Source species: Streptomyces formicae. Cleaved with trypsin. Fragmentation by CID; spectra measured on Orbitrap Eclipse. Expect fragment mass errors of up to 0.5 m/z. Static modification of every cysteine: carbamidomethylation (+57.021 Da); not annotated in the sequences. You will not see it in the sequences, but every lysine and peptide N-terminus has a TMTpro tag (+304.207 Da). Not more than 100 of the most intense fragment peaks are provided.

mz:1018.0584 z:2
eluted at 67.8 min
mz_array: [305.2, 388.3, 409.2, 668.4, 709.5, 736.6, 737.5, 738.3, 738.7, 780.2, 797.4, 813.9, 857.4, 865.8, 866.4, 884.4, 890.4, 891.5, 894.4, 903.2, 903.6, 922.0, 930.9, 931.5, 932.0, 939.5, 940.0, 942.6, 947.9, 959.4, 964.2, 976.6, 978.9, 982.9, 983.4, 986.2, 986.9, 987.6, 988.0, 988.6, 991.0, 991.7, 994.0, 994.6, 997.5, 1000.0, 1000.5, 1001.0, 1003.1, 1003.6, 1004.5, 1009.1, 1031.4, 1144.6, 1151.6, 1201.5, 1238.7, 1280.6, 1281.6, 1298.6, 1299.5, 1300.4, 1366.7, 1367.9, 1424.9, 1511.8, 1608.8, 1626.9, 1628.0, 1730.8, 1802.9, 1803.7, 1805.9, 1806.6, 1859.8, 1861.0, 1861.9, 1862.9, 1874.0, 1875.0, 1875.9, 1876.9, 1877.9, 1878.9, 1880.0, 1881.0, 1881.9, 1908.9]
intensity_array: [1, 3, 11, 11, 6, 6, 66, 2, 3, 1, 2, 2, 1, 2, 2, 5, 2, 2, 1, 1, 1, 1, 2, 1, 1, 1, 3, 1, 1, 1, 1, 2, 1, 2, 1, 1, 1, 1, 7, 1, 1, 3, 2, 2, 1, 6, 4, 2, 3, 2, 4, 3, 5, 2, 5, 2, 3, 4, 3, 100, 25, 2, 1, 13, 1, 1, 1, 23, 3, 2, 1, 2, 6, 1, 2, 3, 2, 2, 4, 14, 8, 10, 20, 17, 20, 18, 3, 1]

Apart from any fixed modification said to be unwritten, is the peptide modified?
No, there is none to report.

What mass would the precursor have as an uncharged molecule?
From (m/z − 1.00728) × 2 we get 2034.102 Da.

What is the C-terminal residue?
R, that is, arginine.

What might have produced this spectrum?
#1 KPGLFSEGSDSFR | 99%

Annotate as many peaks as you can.
409.2 -> y(3); 668.4 -> y(6); 709.5 -> a(1); 737.5 -> b(1); 813.9 -> b(10)^2+; 884.4 -> y(8); 1004.5 -> b(4); 1009.1 -> precursor-H2O^2+; 1031.4 -> y(9); 1151.6 -> b(5); 1238.7 -> b(6); 1280.6 -> y(12)-H2O; 1298.6 -> y(12); 1299.5 -> y(12) isotope; 1367.9 -> b(7); 1424.9 -> b(8); 1511.8 -> b(9); 1626.9 -> b(10); 1628.0 -> b(10) isotope; 1861.0 -> b(12); 1861.9 -> b(12) isotope

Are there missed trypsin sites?
Zero missed sites.

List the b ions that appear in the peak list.
b1, b4, b5, b6, b7, b8, b9, b10 and b12.